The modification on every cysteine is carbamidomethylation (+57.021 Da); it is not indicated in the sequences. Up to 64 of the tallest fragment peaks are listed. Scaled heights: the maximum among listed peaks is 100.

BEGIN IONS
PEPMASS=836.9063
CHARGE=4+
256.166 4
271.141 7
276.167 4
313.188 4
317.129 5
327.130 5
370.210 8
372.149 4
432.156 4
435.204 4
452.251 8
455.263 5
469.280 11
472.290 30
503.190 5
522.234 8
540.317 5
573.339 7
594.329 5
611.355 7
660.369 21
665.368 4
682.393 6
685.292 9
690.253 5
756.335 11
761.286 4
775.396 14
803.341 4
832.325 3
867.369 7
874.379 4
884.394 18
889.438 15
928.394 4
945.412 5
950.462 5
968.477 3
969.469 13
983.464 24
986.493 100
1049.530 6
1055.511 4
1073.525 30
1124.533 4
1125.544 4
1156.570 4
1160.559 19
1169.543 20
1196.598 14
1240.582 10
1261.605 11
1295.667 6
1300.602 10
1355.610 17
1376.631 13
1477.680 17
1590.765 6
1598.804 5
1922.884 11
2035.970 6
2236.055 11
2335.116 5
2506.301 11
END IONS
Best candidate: GVVNVAAAGNSNMDLAAAQLTDTSSPNDSTPVTR (confidence 99%)
Formula: C136H226N42O54S
Monoisotopic mass: 3343.5950 Da
Mass error: +0.3 ppm
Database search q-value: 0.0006
Residues whose order the peaks leave open: G1-V3, G9-D14, L15-Q19, P31-V32, T33-R34
Fragment annotation: 986.493 (y9) | 1073.525 (y10) | 472.290 (y4) | 660.369 (y6) | 1160.559 (y11) | 1477.680 (y14) | 889.438 (y8) | 775.396 (y7) | 969.469 (y9-NH3) | 1376.631 (y13) | 1261.605 (y12) | 469.280 (b5) | 1300.602 (b14) | 370.210 (b4) | 452.251 (b5-NH3) | 271.141 (AAQ internal) | 611.355 (b7) | 573.339 (y5) | 682.393 (b8) | 1590.765 (y15) | 540.317 (b6) | 327.130 (PND internal) | 594.329 (b7-NH3) | 455.263 (y4-NH3) | 256.166 (b3) | 313.188 (VVN internal) | 1055.511 (y10-H2O) | 665.368 (b8-NH3) | 276.167 (y2) | 968.477 (y9-H2O)

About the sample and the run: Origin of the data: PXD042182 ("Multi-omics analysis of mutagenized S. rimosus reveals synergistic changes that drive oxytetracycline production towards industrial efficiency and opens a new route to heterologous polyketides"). organism=Streptomyces rimosus subsp. rimosus. Experimental condition: material: cells. The digesting enzyme was trypsin. Instrument | Q Exactive HF. Peaks come from MaxQuant's processed lists, in which most multiply charged fragments are given as 1+.